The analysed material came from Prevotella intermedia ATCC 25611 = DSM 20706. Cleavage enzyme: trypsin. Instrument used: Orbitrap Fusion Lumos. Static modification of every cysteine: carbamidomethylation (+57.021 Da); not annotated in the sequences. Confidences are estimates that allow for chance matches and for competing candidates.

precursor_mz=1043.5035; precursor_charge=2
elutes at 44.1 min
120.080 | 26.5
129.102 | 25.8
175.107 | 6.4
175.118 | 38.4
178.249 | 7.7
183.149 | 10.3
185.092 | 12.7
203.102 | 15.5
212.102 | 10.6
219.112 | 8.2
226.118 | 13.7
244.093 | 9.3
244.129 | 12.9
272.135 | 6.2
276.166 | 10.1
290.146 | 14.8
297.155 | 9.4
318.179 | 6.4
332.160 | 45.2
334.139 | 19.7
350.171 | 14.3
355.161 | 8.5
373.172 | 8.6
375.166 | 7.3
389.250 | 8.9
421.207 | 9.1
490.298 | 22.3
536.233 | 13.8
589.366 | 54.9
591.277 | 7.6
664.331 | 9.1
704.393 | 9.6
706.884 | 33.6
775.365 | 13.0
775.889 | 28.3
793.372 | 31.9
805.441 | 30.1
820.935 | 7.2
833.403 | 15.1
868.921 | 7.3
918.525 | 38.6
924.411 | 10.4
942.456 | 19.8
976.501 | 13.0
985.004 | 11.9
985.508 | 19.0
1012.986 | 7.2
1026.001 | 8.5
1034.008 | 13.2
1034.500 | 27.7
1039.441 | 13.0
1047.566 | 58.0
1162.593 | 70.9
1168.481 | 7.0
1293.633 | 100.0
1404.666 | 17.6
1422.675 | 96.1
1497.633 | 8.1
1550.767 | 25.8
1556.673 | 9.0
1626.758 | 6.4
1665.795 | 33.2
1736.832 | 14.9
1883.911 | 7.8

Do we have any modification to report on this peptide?
No reportable modification.

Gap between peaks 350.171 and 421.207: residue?
Taking the difference yields 71.036, in agreement with alanine (A), residue mass 71.037.

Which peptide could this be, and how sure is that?
TTFADKEMDELTDVTITR (99%)

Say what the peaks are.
{"imm. F": 120.080, "a2+": 175.107, "y1+": 175.118, "b2-H2O+": 185.092, "b2+": 203.102, "int(FA)": 219.112, "int(DK)": 244.129, "y2+": 276.166, "b3-H2O+": 332.160, "int(FAD)": 334.139, "b3+": 350.171, "int(DKE-H2O)": 355.161, "int(DKE)": 373.172, "y3+": 389.250, "b4+": 421.207, "y4+": 490.298, "b5+": 536.233, "y5+": 589.366, "b6+": 664.331, "y6+": 704.393, "b7-H2O+": 775.365, "y13++": 775.889, "b7+": 793.372, "y7+": 805.441, "y14++": 833.403, "y15++": 868.921, "y8+": 918.525, "b8+": 924.411, "y16++": 942.456, "precursor-H2O++": 1034.500, "b9+": 1039.441, "y9+": 1047.566, "y10+": 1162.593, "b10+": 1168.481, "y11+": 1293.633, "y12-H2O+": 1404.666, "y12+": 1422.675, "b13+": 1497.633, "y13+": 1550.767, "y14+": 1665.795, "y15+": 1736.832, "y16+": 1883.911}

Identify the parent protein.
3-phosphoshikimate 1-carboxyvinyltransferase (aroA, A0A2G8IBA8), residues 262 to 279.